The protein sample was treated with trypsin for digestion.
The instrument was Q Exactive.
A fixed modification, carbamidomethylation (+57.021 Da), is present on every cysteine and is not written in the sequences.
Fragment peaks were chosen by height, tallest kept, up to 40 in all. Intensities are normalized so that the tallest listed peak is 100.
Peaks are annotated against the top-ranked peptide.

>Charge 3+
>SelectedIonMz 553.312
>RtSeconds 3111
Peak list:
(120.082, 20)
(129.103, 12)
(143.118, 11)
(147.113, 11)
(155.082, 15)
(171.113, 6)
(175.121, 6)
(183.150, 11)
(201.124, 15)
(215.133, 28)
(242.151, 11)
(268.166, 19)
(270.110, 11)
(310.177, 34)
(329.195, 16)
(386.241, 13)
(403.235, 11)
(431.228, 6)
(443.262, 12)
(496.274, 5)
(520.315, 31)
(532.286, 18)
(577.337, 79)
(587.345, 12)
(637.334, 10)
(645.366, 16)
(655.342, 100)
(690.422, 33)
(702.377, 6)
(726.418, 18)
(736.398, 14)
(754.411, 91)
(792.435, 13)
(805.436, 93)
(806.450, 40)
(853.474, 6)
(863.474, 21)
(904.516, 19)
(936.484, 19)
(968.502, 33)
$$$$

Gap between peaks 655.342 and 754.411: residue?
The observed gap, 99.069, agrees with the residue mass of valine (V), 99.068.

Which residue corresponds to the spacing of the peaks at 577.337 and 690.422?
The gap equals 113.085 and corresponds to leucine or isoleucine (L/I), which has a residue mass of 113.084.

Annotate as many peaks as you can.
y1-H2O (129.103), int IG-CO (143.118), y1 (147.113), int GP (155.082), int IG (171.113), int TV (201.124), int IGP (268.166), int GPD (270.110), y2 (310.177), b4 (386.241), int GPLY (431.228), b5 (443.262), y4 (520.315), y5 (577.337), b7-H2O (637.334), b7 (655.342), y6 (690.422), a8 (726.418), b8-H2O (736.398), b8 (754.411), b9 (853.474), y8 (904.516), b10 (968.502)

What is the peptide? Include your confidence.
1. KGTVGPDVVDIGPLYK [99%]
Probably mixed in: ELAFLNSGVR [z=2] - y1 (175.121), y5 (532.286), y6 (645.366), y7 (792.435), y8 (863.474)